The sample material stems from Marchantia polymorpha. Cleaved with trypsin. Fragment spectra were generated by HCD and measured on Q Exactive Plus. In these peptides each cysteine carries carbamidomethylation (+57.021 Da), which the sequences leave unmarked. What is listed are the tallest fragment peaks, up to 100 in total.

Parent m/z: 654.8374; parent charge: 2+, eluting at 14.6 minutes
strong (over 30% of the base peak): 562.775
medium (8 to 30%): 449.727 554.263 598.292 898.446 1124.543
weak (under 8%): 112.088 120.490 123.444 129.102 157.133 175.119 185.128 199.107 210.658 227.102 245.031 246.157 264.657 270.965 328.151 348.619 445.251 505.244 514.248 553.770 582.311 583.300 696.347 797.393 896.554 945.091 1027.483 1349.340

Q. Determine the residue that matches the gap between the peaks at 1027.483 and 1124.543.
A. For a gap of 97.060, the match is proline (P), with residue mass 97.053.

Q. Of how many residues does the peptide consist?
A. 12 residues.

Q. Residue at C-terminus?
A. Arginine (R).

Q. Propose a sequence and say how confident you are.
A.
  LAPETTNHAQAR | 0.99

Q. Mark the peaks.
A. y1 175.119; y2 246.157; y4 445.251; y5 582.311; y6 696.347; y7 797.393; y8 898.446; y8++ 449.727; y9 1027.483; y9++ 514.248; y10 1124.543; y10++ 562.775; y11++ 598.292; b2 185.128; y9-H2O++ 505.244; y10-H2O++ 553.770; y10-NH3++ 554.263; a2 157.133; PE-CO internal 199.107; PE internal 227.102; PET internal 328.151; R-NH3 immonium 112.088

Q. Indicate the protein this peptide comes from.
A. Enoyl reductase (ER) domain-containing protein (AXG93_4875s1150, A0A176WQ20), residues 686 to 697 (other genes whose proteins hold it: 1).

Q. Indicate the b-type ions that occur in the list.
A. b2.

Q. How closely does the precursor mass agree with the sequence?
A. The m/z calculates to 654.8364, so the error is +1.6 ppm.